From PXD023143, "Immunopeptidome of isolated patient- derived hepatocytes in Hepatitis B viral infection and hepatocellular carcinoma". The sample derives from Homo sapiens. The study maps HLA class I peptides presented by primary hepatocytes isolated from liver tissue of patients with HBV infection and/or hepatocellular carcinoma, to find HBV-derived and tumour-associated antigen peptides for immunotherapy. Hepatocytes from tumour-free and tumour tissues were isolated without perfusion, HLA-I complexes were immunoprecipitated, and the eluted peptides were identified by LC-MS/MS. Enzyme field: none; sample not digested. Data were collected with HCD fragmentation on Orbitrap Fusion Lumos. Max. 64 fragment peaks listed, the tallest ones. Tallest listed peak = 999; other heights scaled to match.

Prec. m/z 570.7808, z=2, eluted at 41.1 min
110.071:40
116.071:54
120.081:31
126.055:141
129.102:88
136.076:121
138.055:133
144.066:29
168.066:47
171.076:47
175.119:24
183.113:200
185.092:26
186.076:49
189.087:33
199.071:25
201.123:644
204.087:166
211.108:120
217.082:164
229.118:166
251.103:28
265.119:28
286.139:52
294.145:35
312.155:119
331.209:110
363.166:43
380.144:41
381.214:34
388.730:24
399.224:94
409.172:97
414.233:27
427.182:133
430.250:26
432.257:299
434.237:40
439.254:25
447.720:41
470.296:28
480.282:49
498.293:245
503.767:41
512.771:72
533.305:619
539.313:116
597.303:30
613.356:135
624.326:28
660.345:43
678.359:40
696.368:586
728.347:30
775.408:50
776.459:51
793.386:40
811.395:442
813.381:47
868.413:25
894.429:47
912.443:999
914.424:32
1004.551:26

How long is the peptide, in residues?
Residues: 10.

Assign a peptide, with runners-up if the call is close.
EVTDYTTGRV - high

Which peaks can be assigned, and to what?
331.209 y3, 432.257 y4, 533.305 y5, 696.368 y6, 811.395 y7, 912.443 y8, 229.118 b2, 678.359 y6-H2O, 793.386 y7-H2O, 894.429 y8-H2O, 447.720 y8-H2O²⁺, 211.108 b2-H2O, 312.155 b3-H2O, 427.182 b4-H2O, 201.123 a2, 189.087 int TD-CO, 199.071 int TD-H2O, 217.082 int TD, 265.119 int YT, 380.144 int TDY, 136.076 imm Y

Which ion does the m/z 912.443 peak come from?
m/z 912.443, ion y8, the last 8 residues (TDYTTGRV), charge 1+.

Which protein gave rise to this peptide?
Long-chain-fatty-acid--CoA ligase 4 (ACSL4, O60488), residues 479 to 488.

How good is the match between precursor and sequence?
Referenced to the computed m/z of 570.7802, the error is +1.0 ppm.

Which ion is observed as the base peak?
Ion y8 is the peak at m/z 912.443: the last 8 residues (TDYTTGRV), charge 1+.